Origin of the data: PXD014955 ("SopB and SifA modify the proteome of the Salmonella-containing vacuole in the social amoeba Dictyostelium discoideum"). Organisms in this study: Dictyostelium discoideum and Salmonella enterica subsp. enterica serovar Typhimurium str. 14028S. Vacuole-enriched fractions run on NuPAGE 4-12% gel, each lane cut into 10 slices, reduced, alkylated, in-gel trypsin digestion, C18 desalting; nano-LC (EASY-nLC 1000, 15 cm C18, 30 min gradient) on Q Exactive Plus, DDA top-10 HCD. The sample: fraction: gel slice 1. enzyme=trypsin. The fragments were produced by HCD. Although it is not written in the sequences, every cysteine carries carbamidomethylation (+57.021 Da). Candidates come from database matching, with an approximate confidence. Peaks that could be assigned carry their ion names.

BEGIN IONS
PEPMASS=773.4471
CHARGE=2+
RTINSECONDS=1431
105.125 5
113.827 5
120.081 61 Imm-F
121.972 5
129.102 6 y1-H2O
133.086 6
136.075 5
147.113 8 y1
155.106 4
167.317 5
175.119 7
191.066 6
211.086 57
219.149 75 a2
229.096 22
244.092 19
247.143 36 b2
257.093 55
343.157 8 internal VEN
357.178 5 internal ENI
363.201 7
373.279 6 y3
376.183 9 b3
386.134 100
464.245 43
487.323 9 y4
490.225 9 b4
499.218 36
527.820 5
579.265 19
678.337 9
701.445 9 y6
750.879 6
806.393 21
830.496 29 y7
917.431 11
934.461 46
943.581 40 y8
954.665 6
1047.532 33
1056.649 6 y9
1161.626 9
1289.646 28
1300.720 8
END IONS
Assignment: FVENIIETLNLLK
Posterior probability: 0.99
Chemical formula: C72H120N16O21 | Calculated mass: 1544.8814 Da | Share of listed intensity explained: 35% | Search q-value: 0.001 | Source protein: ABC transporter G family member 2 (abcG2, Q9NGP5) | Species: Dictyostelium discoideum | Neutral mass: 1544.880 Da | Order not fixed by the main ion series: F1-V2, T8-L9